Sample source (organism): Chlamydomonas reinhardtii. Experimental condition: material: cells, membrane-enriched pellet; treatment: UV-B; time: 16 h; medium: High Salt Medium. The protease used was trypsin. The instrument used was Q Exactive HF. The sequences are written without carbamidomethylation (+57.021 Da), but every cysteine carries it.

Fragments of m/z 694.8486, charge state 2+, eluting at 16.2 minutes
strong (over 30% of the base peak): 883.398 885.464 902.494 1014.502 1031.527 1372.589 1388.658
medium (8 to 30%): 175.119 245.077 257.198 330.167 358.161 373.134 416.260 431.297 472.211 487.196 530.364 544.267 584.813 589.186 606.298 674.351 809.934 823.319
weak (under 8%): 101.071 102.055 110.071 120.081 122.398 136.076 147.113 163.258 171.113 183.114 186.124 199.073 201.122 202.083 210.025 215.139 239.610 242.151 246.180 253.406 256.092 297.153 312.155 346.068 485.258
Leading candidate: (+27.99)-SELENEEVGKVK, probability 85%
Chemical formula: C58H97N15O24; Calculated mass: 1387.6831 Da; Error: -0.3 ppm; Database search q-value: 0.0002; Protein match: Uncharacterized protein (CHLRE_13g573250v5, A8HSU1); Observed mass: 1387.683 Da
Assignments: imm. E (102.055), y1 (147.113), int(GK) (186.124), b2 (245.077), y2 (246.180), a3 (330.167), b3 (358.161), int(ENE) (373.134), y4 (431.297), b4 (487.196), y5 (530.364), y8-17 (885.464), y8 (902.494), y9-17 (1014.502), y9 (1031.527)